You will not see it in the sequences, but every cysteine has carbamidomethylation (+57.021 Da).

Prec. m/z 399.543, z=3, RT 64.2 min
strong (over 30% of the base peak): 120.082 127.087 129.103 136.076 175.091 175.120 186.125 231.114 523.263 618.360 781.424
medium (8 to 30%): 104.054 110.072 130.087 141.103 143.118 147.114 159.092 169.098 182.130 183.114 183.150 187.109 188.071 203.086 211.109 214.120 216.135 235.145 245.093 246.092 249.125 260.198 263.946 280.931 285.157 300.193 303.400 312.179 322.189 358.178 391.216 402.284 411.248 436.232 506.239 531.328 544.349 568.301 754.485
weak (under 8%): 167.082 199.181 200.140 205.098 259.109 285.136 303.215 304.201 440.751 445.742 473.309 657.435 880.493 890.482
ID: AMNVYSEVKR 0.99
Modifications: none
Theoretical neutral mass: 1195.6019 Da
Backbone bonds with an ion: 8 of 9
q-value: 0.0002
Protein: ATP synthase subunit b, mitochondrial (ATPsynB, Q94516)
Residues the ladder does not order: A1-M2
Ions assigned:
y6 781.424
y5 618.360
a2 175.091
y1 175.120
imm Y 136.076
imm M 104.054
b2 203.086
y3 402.284
y4 531.328
y6 2+ 391.216
y2 303.215
y7 2+ 440.751
y7 880.493

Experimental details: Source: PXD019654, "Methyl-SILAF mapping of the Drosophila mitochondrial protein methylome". Origin (species): Drosophila melanogaster. The enzyme used for digestion was trypsin. Method used for fragmentation: HCD.